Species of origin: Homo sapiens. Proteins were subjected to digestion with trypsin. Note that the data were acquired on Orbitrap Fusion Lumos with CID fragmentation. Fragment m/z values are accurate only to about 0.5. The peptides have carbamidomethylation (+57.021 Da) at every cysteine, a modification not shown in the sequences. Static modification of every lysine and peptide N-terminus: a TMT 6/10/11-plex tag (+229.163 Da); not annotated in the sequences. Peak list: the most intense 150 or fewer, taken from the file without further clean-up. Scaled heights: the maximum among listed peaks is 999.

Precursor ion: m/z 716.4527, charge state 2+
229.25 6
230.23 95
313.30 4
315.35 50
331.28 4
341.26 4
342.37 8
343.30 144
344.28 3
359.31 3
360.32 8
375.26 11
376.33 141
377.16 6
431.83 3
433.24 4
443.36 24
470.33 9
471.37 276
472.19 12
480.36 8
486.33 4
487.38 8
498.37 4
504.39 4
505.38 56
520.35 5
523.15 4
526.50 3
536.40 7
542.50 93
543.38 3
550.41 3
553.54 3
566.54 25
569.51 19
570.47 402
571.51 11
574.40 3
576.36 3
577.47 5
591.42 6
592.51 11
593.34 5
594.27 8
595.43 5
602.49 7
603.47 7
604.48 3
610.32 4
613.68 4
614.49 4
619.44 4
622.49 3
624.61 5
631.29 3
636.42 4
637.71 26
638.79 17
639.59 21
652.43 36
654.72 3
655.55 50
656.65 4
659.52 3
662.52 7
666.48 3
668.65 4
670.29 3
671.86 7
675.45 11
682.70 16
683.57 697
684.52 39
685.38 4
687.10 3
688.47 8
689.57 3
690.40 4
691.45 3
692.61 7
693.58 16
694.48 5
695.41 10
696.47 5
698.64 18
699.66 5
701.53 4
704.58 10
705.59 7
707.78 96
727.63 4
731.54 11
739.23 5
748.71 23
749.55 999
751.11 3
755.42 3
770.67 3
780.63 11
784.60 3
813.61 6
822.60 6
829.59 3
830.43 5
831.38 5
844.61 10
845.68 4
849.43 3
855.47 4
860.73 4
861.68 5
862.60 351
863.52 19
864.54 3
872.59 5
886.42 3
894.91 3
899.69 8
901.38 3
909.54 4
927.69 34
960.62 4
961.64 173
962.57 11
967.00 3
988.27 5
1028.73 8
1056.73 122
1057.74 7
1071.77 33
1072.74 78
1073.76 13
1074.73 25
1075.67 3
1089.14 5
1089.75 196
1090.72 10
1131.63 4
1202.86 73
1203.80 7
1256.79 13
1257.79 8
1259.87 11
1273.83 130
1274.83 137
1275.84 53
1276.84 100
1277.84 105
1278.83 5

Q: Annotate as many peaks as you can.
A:
  376.33 y1 +K
  505.38 y2 +E
  652.43 y3 +F
  749.55 y4 +P
  862.60 y5 +L
  961.64 y6 +V
  1089.75 y7 +Q
  343.30 b1 +L
  471.37 b2 +Q
  570.47 b3 +V
  683.57 b4 +L
  927.69 b6 +PF
  1056.73 b7 +E
  1071.77 y7-H2O
  1072.74 y7-NH3
  315.35 a1
  443.36 a2
  542.50 a3
  655.55 a4
  707.78 parent-H2O^2
  377.16 y1 13C
  472.19 b2 13C
  571.51 b3 13C
  684.52 b4 13C
  863.52 y5 13C
  962.57 y6 13C
  1057.74 b7 13C
  1073.76 y7-NH3 13C
  1090.72 y7 13C

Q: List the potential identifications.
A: {"LQVLPFEK": "very strong"}

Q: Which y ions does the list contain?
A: y1, y2, y3, y4, y5, y6 and y7.

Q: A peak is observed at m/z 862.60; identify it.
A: m/z 862.60 corresponds to y5, i.e. the last 5 residues (LPFEK), charge 1+.

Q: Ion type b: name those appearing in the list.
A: b1, b2, b3, b4, b6 and b7.